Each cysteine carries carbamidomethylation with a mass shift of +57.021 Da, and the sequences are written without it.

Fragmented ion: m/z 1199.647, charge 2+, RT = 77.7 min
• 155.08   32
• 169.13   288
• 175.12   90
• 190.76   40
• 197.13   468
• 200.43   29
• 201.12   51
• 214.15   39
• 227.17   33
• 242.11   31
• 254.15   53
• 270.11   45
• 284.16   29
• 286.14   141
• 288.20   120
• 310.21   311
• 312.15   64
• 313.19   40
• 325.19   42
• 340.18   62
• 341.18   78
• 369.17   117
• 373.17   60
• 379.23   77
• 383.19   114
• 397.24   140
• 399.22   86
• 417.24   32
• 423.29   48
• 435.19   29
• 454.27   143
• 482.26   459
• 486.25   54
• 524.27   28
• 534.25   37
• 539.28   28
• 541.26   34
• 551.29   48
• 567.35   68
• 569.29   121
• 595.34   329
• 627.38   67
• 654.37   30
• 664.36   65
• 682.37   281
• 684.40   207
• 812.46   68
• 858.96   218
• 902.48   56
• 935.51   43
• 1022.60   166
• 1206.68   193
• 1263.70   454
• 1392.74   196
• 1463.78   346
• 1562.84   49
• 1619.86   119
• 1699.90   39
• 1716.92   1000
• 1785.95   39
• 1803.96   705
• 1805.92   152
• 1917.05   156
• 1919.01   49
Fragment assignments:
175.12 → y1 +R
288.20 → y2 +I
417.24 → y3 +E
627.38 → y5 +PL
684.40 → y6 +G
812.46 → y7 +Q
1022.60 → y9 +PL
1206.68 → y11 +PS
1263.70 → y12 +G
1392.74 → y13 +E
1463.78 → y14 +A
1562.84 → y15 +V
1619.86 → y16 +G
1716.92 → y17 +P
858.96 → y17++
1803.96 → y18 +S
902.48 → y18++
1917.05 → y19 +I
286.14 → b3 +LGD
383.19 → b4 +P
482.26 → b5 +V
595.34 → b6 +I
682.37 → b7 +S
935.51 → b10 +PGV
1699.90 → y17-NH3
1785.95 → y18-H2O
664.36 → b7-H2O
567.35 → a6
155.08 → int(PG)
169.13 → int(PV-CO)
197.13 → int(PV)
201.12 → int(IS)
242.11 → int(SPG)
254.15 → int(PGV)
270.11 → int(GDP)
310.21 → int(PVI)
312.15 → int(DPV)
325.19 → int(PGVA)
340.18 → int(PLE)
341.18 → int(SPGV)
369.17 → int(GDPV)
397.24 → int(PVIS)
Putative IDs:
  LGDPVISPGVAEGPSPLQGPLEIR [99%]
Modifications: none
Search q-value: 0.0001
Protein match: Uncharacterized protein (8030474K03Rik, Q8BZY1)
Location: 78-101

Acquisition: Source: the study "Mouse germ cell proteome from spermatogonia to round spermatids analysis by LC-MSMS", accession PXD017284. In terms of species, the sample is from Mus musculus. Recorded for this sample: material: male germ cells; fraction: fraction 2. The digesting enzyme was trypsin. Acquisition: HCD on Q Exactive HF.